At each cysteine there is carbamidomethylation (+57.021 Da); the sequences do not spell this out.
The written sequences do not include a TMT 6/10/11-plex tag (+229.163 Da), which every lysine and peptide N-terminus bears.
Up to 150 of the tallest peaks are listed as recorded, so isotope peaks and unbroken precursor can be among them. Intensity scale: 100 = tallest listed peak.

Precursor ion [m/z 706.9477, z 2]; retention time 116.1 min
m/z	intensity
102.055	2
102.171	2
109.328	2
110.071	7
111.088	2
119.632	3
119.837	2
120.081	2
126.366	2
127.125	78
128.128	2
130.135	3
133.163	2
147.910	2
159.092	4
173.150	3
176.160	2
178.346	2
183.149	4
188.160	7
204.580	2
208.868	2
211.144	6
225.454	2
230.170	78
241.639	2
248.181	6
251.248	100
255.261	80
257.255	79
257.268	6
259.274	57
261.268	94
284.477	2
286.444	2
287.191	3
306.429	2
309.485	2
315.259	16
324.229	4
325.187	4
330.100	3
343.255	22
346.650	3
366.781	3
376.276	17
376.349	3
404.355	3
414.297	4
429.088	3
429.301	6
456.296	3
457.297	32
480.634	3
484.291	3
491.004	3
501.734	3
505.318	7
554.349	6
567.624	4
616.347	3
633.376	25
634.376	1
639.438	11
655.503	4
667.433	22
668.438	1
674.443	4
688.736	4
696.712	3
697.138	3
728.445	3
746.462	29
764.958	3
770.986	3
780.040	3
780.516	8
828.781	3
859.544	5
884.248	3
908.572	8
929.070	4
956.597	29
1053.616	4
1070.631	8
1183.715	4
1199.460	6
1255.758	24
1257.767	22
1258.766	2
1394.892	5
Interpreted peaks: 376.276 -> y1 +K, 505.318 -> y2 +E, 633.376 -> y3 +Q, 746.462 -> y4 +I, 859.544 -> y5 +I, 956.597 -> y6 +P, 1070.631 -> y7 +N, 343.255 -> b1 +L, 457.297 -> b2 +N, 554.349 -> b3 +P, 667.433 -> b4 +I, 780.516 -> b5 +I, 908.572 -> b6 +Q, 616.347 -> y3-NH3, 728.445 -> y4-H2O, 1053.616 -> y7-NH3, 315.259 -> a1, 429.301 -> a2, 639.438 -> a4, 324.229 -> int PII, 325.187 -> int NPI, 102.055 -> immonium E, 230.170 -> whole tag, 127.125 -> tag reporter, 128.128 -> tag reporter, 130.135 -> tag reporter, 634.376 -> y3 isotope, 668.438 -> b4 isotope
Peptide call: LNPIIQEK (0.99)
Modifications: only the fixed ones | Elemental formula: C59[13C]8H115N13[15N]2O17 | Calculated mass: 1411.8804 Da | Share of listed intensity explained: 41% | Cleavages seen: 7 of 7 | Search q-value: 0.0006 | Protein: UNC-45/Cro1/She4 central domain-containing protein (MGAL_10B026981, A0A8B6ECI2) | Location: 123-130

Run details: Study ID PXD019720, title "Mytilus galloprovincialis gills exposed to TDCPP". Organism: Mytilus galloprovincialis. Sample conditions: run type: fraction series; material: gills; mixed conditions: control, solvent control (acetone) and TDCPP 10 µg/L at 7 and 28 days; extract: high pH reversed-phase peptide fraction; fraction: fraction 6. Proteins were subjected to digestion with trypsin. Data were collected on LTQ Orbitrap Elite.